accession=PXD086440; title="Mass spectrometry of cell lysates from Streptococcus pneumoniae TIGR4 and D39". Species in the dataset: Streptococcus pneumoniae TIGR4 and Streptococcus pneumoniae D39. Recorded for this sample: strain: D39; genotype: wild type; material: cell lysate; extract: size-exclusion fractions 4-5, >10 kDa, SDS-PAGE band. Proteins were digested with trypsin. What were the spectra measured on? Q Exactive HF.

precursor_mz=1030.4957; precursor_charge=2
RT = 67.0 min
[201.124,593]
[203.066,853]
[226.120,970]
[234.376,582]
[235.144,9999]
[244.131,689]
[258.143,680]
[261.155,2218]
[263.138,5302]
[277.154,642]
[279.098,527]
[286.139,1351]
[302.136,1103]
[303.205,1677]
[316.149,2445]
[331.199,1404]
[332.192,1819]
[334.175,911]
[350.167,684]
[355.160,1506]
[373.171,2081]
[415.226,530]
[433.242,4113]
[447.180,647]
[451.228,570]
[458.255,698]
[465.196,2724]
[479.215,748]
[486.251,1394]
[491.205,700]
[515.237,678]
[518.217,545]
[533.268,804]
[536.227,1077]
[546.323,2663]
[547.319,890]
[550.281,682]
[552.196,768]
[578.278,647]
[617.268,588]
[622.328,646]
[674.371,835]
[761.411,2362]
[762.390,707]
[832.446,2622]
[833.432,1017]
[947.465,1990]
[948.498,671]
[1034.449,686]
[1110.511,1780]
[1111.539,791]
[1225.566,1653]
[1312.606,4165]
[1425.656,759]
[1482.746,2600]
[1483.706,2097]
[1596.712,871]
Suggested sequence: YVSDLGLSDYDASQLTANK - 99%
PTMs: none | Elemental formula: C89H138N22O34 | Theoretical neutral mass: 2058.9746 Da | Mass error: +1.1 ppm | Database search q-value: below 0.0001 | Protein: Aspartyl/glutamyl-tRNA(Asn/Gln) amidotransferase subunit B (gatB, Q04M42) | Neutral mass: 2058.977 Da
Peak annotations: y2 261.155, y3 332.192, y4 433.242, y5 546.323, y6 674.371, y7 761.411, y8 832.446, y9 947.465, y11 1225.566, y12 1312.606, b2 263.138, b3 350.167, b4 465.196, b5 578.278, y2-17 244.131, y4-18 415.226, b4-18 447.180, a2 235.144, a5 550.281, int LS 201.124, int SD 203.066, int GLS 258.143, int DY 279.098, int DLG 286.139, int VSD 302.136, int SDL 316.149, int SDLG 373.171, int LSDY 479.215